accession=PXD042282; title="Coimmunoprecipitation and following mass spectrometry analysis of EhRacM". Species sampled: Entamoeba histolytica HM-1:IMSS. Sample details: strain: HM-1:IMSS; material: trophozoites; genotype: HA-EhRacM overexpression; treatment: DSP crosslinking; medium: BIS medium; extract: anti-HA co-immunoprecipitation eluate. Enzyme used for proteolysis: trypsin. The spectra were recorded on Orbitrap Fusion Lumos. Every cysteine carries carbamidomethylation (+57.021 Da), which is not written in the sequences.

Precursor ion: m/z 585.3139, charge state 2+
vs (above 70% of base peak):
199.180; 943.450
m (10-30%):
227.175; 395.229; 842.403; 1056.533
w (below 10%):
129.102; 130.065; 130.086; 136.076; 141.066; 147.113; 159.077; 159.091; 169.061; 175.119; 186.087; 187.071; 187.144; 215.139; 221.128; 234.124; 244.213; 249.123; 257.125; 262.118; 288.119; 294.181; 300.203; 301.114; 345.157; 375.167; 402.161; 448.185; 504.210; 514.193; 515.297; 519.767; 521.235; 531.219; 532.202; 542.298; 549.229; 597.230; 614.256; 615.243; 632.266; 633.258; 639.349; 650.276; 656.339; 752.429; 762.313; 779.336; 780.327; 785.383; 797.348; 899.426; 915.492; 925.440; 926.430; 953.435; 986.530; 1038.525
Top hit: IITGENFTFK, confident
PTMs: none; Formula: C55H84N12O16; Mass error: +0.4 ppm; Matched intensity: 74%; Backbone bonds with an ion: 9 of 9; Species: Entamoeba histolytica; Precursor neutral mass: 1168.613 Da; Order taken from the database: none
Explained peaks:
| m/z | ion |
|---|---|
| 129.102 | y(1)-H2O |
| 130.086 | y(1)-NH3 |
| 141.066 | internal TG-H2O |
| 147.113 | y(1) |
| 159.077 | internal TG |
| 169.061 | internal GE-H2O |
| 187.071 | internal GE |
| 187.144 | internal IT-CO |
| 199.180 | a(2) |
| 215.139 | internal IT |
| 221.128 | internal FT-CO |
| 227.175 | b(2) |
| 234.124 | internal NF-CO |
| 249.123 | internal FT |
| 262.118 | internal NF |
| 288.119 | internal TGE |
| 294.181 | y(2) |
| 301.114 | internal GEN |
| 395.229 | y(3) |
| 402.161 | internal TGEN |
| 448.185 | internal GENF |
| 519.767 | y(9)-H2O^2 |
| 542.298 | y(4) |
| 656.339 | y(5) |
| 785.383 | y(6) |
| 842.403 | y(7) |
| 925.440 | y(8)-H2O |
| 926.430 | y(8)-NH3 |
| 943.450 | y(8) |
| 1038.525 | y(9)-H2O |
| 1056.533 | y(9) |